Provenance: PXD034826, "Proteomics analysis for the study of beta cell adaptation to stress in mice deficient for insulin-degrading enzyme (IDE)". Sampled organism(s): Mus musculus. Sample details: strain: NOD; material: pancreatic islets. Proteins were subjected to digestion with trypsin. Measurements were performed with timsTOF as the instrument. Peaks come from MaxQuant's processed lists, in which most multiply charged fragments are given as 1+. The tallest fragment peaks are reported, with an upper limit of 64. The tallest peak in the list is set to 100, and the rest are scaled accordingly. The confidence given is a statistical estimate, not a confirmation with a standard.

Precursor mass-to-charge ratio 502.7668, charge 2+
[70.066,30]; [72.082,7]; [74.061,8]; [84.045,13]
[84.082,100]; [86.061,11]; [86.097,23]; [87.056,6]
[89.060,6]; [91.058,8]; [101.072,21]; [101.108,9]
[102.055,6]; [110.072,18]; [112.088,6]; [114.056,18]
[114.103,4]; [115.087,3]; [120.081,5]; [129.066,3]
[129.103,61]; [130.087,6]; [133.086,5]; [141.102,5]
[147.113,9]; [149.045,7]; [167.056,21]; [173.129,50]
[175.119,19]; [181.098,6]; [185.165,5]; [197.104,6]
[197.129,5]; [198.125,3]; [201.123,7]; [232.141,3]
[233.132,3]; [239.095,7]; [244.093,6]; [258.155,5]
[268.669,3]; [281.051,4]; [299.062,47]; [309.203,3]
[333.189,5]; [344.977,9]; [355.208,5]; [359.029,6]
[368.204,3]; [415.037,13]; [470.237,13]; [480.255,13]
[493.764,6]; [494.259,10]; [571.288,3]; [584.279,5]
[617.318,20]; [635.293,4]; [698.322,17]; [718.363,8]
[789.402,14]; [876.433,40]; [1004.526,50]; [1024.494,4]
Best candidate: KSATHFTGR [confident, 99%]
PTMs: none
Molecular formula: C43H69N15O13
Matched intensity: 40%
Protein match: NAD(P)H-hydrate epimerase (Naxe, Q8K4Z3)
Measured neutral mass: 1003.519 Da
Residues the ladder does not order: none
Fragment annotation:
74.061,Imm-T
84.082,Imm-K-NH3
101.108,a1+
110.072,Imm-H
112.088,Imm-R-NH3
120.081,Imm-F
175.119,y1+
198.125,b2-H2O+
232.141,y2+
333.189,y3+
480.255,y4+
493.764,precursor-H2O++
494.259,precursor-NH3++
617.318,y5+
718.363,y6+
789.402,y7+
876.433,y8+
1004.526,precursor+